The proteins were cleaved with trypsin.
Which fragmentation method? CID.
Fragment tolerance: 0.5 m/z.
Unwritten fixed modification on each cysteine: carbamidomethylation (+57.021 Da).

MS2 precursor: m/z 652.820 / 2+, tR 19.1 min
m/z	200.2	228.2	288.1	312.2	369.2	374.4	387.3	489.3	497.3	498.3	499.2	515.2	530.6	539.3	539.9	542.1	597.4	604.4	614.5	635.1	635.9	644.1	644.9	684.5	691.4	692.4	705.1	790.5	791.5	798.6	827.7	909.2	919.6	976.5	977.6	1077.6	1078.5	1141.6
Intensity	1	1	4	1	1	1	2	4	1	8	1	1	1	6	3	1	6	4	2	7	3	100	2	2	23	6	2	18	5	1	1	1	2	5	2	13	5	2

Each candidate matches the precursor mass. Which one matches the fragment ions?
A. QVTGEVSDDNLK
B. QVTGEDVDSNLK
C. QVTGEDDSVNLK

A, QVTGEVSDDNLK. Matches among the b and y ions: 12 for A, 8 for B and 8 for C.

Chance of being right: 0.99
Ions assigned: 489.3 y4+; 604.4 y5+ +D; 691.4 y6+ +S; 790.5 y7+ +V; 976.5 y9+ +GE; 1077.6 y10+ +T; 539.3 y10++; 312.2 b3-NH3+; 369.2 b4-NH3+; 497.3 b5-H2O+; 498.3 b5-NH3+; 597.4 b6-NH3+; 644.1 precursor-H2O++; 499.2 b5-NH3+ 13C; 692.4 y6+ 13C; 791.5 y7+ 13C; 977.6 y9+ 13C; 1078.5 y10+ 13C